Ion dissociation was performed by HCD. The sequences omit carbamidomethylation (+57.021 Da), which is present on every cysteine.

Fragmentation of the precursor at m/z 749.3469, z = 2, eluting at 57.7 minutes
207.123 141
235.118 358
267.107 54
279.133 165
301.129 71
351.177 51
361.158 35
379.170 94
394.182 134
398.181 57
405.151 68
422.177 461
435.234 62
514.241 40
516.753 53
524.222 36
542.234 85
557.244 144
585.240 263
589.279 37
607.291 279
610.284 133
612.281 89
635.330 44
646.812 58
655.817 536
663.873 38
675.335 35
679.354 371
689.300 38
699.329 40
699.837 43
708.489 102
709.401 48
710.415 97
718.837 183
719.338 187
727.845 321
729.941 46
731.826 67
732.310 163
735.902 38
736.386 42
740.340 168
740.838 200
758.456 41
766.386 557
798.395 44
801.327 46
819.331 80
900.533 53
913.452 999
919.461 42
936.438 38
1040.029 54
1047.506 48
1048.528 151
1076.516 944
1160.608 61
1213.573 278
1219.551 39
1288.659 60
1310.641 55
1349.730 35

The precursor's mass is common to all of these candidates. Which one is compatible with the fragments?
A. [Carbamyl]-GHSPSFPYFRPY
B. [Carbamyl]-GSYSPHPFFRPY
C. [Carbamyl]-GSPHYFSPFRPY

C, which is [Carbamyl]-GSPHYFSPFRPY. The number of matched b and y ions is 7 for A, 7 for B and 16 for C.

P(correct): 99%
Fragment annotation: 207.123 [int. PH-CO], 235.118 [int. PH], 267.107 [b3-H2O+], 279.133 [y2+], 301.129 [int. HY], 394.182 [a4+], 398.181 [int. PHY], 422.177 [b4+], 435.234 [y3+], 557.244 [a5+], 585.240 [b5+], 607.291 [y9++], 610.284 [b10++], 646.812 [y10-H2O++], 655.817 [y10++], 679.354 [y5+], 699.329 [y11++], 699.837 [y11++ isotope], 732.310 [b6+], 740.340 [prec-H2O++], 740.838 [prec-NH3++], 766.386 [y6+], 801.327 [b7-H2O+], 819.331 [b7+], 913.452 [y7+], 1076.516 [y8+], 1213.573 [y9+], 1219.551 [b10+]